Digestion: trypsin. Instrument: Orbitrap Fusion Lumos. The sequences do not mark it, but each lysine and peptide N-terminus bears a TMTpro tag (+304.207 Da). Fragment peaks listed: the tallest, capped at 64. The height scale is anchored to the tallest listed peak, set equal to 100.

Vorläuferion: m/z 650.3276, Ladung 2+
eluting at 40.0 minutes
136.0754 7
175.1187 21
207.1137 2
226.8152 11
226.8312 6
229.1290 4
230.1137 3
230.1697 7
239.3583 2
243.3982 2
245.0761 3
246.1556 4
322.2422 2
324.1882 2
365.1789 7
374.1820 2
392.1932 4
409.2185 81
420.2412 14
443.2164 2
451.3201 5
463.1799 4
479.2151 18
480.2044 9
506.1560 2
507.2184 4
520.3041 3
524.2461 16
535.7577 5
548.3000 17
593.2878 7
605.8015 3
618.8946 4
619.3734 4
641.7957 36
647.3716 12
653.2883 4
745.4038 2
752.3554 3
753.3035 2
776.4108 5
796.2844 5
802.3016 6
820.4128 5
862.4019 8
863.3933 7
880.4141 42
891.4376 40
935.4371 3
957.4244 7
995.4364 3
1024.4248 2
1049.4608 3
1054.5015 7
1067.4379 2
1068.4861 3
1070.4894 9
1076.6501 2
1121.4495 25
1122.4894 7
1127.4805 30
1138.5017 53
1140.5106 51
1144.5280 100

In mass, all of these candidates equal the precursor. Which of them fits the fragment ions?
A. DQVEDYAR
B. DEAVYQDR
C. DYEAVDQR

Candidate A, DQVEDYAR. Ion types: b and y; matched: 13 for A, 3 for B and 3 for C.

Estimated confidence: 0.99
Assignments: immonium Y 136.08, y1+ 175.12, y2-NH3+ 229.13, y2+ 246.16, y3-NH3+ 392.19, y3+ 409.22, b1+ 420.24, y4-NH3+ 507.22, a2+ 520.30, y4+ 524.25, b2+ 548.30, a3+ 619.37, b3+ 647.37, y5+ 653.29, y6+ 752.36, b4+ 776.41, y7-H2O+ 862.40, y7-NH3+ 863.39, y7+ 880.41, b5+ 891.44, b6+ 1054.50